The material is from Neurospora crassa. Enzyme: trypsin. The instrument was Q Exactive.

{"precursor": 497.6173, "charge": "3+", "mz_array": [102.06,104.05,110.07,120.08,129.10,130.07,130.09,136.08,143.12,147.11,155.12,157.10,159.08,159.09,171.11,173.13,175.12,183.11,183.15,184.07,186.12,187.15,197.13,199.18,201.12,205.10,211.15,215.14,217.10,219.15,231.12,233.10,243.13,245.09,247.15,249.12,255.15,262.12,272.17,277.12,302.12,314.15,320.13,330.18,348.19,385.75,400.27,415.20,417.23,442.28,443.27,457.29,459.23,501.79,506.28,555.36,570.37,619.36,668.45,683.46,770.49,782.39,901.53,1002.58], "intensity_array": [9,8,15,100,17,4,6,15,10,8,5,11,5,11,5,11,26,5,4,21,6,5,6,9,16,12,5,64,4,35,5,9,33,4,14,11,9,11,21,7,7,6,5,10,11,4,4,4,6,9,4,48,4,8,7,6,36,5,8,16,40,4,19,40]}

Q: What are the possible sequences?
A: LEFVTMSLIGKPR
ID confidence: confident, 99%
Competing matches: none in contention

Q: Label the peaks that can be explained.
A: 102.06 = immonium E, 104.05 = immonium M, 120.08 = immonium F, 143.12 = IG-CO internal, 171.11 = IG internal, 173.13 = VT-CO internal, 175.12 = y1+, 183.11 = VT-H2O internal, 186.12 = GK internal, 201.12 = VT internal, 205.10 = TM-CO internal, 215.14 = a2+, 219.15 = FV-CO internal, 233.10 = TM internal, 243.13 = b2+, 247.15 = FV internal, 249.12 = EF-CO internal, 255.15 = y2-NH3+, 272.17 = y2+, 277.12 = EF internal, 302.12 = TMS-H2O internal, 320.13 = TMS internal, 330.18 = FVT-H2O internal, 348.19 = FVT internal, 385.75 = y7++, 400.27 = y3+, 457.29 = y4+, 501.79 = y9++, 570.37 = y5+, 683.46 = y6+, 770.49 = y7+, 901.53 = y8+, 1002.58 = y9+